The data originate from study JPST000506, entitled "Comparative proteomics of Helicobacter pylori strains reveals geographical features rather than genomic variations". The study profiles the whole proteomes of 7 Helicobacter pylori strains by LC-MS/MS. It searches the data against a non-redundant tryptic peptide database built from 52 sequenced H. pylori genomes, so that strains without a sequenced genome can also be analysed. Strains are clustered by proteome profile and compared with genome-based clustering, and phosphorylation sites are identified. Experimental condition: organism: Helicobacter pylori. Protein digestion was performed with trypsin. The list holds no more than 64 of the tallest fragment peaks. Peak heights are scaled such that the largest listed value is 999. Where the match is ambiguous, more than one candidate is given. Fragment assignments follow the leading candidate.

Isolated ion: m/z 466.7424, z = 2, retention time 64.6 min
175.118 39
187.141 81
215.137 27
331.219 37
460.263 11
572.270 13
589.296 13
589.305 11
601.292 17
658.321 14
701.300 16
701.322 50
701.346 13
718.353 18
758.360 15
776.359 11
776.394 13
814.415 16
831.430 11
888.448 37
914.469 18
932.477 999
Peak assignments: y1 (175.118), a2 (187.141), b2 (215.137), y2 (331.219), y3 (460.263), y4-NH3 (572.270), y4 (589.305), y5-NH3 (701.322), y5 (718.353), b6 (758.360), y6-NH3 (814.415), y6 (831.430), precursor (932.477)
Assignment: TLEEERR
ID confidence: 99%
Modified residues: none | Elemental formula: C37H65N13O15 | Mass error: -2.2 ppm | Share of listed intensity explained: 90% | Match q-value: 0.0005 | Protein: Protein translocase subunit SecD (secD, O26074) | Protein positions: 178-184 | Neutral mass: 931.470 Da | Stretches of unproven order: none